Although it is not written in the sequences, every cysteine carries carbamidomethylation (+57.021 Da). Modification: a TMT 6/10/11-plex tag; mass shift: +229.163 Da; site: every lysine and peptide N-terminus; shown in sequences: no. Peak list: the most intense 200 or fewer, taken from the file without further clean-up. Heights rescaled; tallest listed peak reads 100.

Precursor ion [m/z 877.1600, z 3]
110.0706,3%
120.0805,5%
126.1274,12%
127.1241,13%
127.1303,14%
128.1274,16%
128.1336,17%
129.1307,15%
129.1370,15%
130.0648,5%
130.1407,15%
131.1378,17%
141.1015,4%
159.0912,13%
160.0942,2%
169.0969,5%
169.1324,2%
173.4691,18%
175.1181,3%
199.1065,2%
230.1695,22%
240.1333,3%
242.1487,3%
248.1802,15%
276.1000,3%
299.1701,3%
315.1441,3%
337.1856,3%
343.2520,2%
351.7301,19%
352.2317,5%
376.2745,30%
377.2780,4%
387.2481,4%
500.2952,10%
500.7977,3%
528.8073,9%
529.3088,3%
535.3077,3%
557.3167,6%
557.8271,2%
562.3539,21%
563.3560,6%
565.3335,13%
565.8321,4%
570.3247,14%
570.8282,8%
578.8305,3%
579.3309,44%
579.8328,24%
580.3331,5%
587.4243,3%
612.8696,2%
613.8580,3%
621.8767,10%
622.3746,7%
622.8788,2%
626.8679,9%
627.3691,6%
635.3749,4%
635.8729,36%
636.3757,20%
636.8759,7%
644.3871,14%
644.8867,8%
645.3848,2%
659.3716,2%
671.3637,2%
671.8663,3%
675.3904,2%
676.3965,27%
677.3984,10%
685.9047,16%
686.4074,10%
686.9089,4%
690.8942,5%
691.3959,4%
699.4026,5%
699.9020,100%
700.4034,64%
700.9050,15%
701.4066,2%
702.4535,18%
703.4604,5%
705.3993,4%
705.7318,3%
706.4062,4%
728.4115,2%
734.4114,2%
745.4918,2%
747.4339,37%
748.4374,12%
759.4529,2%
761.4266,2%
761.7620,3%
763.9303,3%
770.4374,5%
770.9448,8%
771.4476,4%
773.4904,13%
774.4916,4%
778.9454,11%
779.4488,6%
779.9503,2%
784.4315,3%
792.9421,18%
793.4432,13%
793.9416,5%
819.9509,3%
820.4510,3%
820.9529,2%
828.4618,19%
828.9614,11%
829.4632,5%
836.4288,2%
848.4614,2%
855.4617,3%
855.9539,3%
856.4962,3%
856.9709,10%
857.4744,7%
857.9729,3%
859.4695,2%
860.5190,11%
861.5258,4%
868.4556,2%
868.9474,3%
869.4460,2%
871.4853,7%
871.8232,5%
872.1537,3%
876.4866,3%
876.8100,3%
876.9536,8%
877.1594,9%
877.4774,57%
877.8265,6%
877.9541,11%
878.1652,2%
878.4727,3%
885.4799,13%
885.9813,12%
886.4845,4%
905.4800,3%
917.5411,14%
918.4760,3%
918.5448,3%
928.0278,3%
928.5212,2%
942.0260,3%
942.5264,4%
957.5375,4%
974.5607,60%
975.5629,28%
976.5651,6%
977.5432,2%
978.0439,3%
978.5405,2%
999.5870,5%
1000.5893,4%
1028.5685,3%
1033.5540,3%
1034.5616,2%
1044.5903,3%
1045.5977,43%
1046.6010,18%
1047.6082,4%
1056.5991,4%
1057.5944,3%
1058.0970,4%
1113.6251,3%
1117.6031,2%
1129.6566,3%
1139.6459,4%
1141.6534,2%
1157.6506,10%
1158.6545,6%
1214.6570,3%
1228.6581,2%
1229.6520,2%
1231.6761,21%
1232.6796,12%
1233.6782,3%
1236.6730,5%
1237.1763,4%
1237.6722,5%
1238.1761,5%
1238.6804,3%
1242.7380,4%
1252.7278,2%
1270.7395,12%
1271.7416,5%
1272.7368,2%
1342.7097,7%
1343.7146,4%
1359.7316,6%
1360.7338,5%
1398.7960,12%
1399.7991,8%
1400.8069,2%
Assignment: KDAPEGTIQWAGGLANWK
Conf.: high, 99%
Modifications: only the fixed ones
Elemental formula: C112[13C]12H192N27[15N]3O32
Calculated monoisotopic mass: 2628.4633 Da
Backbone bonds with an ion: 16 of 17
Neutral mass: 2628.458 Da
Order not fixed by the main ion series: P4-E5
Labelled peaks: 699.9020 b9++, 700.4034 b9++ isotope, 974.5607 y7, 579.3309 b7++, 1045.5977 y8, 747.4339 y4, 635.8729 b8++, 376.2745 y1, 975.5629 y7 isotope, 676.3965 y3, 579.8328 b7++ isotope, 230.1695 intact tag, 1231.6761 y9, 562.3539 y2, 636.3757 b8++ isotope, 351.7301 b2++, 828.4618 b11++, 1046.6010 y8 isotope, 792.9421 b10++, 702.4535 b2, 128.1336 reporter ion, 131.1378 reporter ion, 128.1274 reporter ion, 129.1370 reporter ion, 129.1307 reporter ion, 130.1407 reporter ion, 700.9050 b9++ 2nd isotope, 570.3247 b7-H2O++, 917.5411 y6, 127.1303 reporter ion, 159.0912 Imm-W, 885.4799 b13++, 127.1241 reporter ion, 793.4432 b10++ isotope, 773.4904 b3, 1398.7960 b9, 748.4374 y4 isotope, 885.9813 b13++ isotope, 126.1274 reporter ion, 1232.6796 y9 isotope, 1270.7395 b8, 860.5190 y5, 828.9614 b11++ isotope, 500.2952 b5++, 1157.6506 b7, 856.9709 b12++, 677.3984 y3 isotope, 877.1594 prec+++, 528.8073 b6++, 626.8679 b8-H2O++, 1399.7991 b9 isotope, 570.8282 b7-H2O++ isotope, 857.4744 b12++ isotope, 1342.7097 y10-NH3, 871.4853 prec-NH3+++, 636.8759 b8++ 2nd isotope, 1359.7316 y10, 1158.6545 b7 isotope, 976.5651 y7 2nd isotope, 627.3691 b8-H2O++ isotope, 563.3560 y2 isotope, 871.8232 prec-NH3+++ isotope, 1271.7416 b8 isotope, 1360.7338 y10 isotope, 169.0969 internal AP, 829.4632 b11++ 2nd isotope, 703.4604 b2 isotope, 690.8942 b9-H2O++, 580.3331 b7++ 2nd isotope, 352.2317 b2++ isotope, 999.5870 b5, 793.9416 b10++ 2nd isotope, 957.5375 y7-NH3, 1242.7380 a8, 861.5258 y5 isotope, 886.4845 b13++ 2nd isotope, 1047.6082 y8 2nd isotope, 774.4916 b3 isotope, 942.5264 b14++ isotope, 387.2481 b3++, 377.2780 y1 isotope, 1343.7146 y10-NH3 isotope, 141.1015 internal AP-CO, 1056.5991 b6, 1139.6459 b7-H2O, 1000.5893 b5 isotope, 691.3959 b9-H2O++ isotope, 1028.5685 y8-NH3, 1233.6782 y9 2nd isotope, 918.5448 y6 isotope, 315.1441 internal QW, 500.7977 b5++ isotope, 1214.6570 y9-NH3, 820.4510 b11-NH3++ isotope, 978.0439 b15++ isotope, 299.1701 internal LAN, 819.9509 b11-NH3++, 529.3088 b6++ isotope, 1129.6566 a7, 942.0260 b14++, 784.4315 b10-NH3++, 857.9729 b12++ 2nd isotope, 587.4243 b1, 872.1537 prec-NH3+++ 2nd isotope, 1057.5944 b6 isotope, 242.1487 internal IQ, 820.9529 b11-NH3++ 2nd isotope, 701.4066 b9++ 3rd isotope, 1400.8069 b9 2nd isotope, 745.4918 a3, 160.0942 Imm-W isotope, 659.3716 y3-NH3, 848.4614 b12-NH3++, 977.5432 b15++, 1272.7368 b8 2nd isotope, 1252.7278 b8-H2O, 978.5405 b15++ 2nd isotope

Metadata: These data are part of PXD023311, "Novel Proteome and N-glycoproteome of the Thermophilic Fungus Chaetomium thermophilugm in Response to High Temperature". Material from Thermochaetoides thermophila was analysed. Conditions of this sample: strain: CGMCC 3.17990; material: mycelium; medium: CCM medium; time: 3 days growth; temperature: 30, 50 and 55 °C mixed in one TMT set; fraction: 16. Protease for the digest: trypsin. Fragmentation by HCD; spectra measured on Q Exactive Plus.